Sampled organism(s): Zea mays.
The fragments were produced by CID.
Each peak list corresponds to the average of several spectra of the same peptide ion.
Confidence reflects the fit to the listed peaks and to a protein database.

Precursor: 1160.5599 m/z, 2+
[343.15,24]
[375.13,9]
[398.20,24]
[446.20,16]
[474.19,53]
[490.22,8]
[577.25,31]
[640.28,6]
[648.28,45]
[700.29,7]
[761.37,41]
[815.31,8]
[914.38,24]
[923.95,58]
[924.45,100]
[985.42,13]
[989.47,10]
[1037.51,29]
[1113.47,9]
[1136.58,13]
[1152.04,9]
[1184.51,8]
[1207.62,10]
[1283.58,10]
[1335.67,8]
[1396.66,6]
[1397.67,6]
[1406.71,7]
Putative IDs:
1. GVDAMPEDVAQAVLYLASDEAR: secure
Elemental formula: C99H158N26O36S | Theoretical neutral mass: 2319.1053 Da
Peaks accounted for: {"y4+": 490.22, "y5+": 577.25, "y6+": 648.28, "y7+": 761.37, "y9+": 1037.51, "y10+": 1136.58, "y11+": 1207.62, "y12+": 1335.67, "y13+": 1406.71, "y17++": 923.95, "y18++": 989.47, "b4+": 343.15, "b5+": 474.19, "b7+": 700.29, "b8+": 815.31, "b9+": 914.38, "b10+": 985.42, "b11+": 1113.47, "b12+": 1184.51, "b13+": 1283.58, "b14+": 1396.66, "a5+": 446.20, "parent-NH3++": 1152.04, "int PEDVAQ": 640.28, "y17++ 13C": 924.45, "b14+ 13C": 1397.67}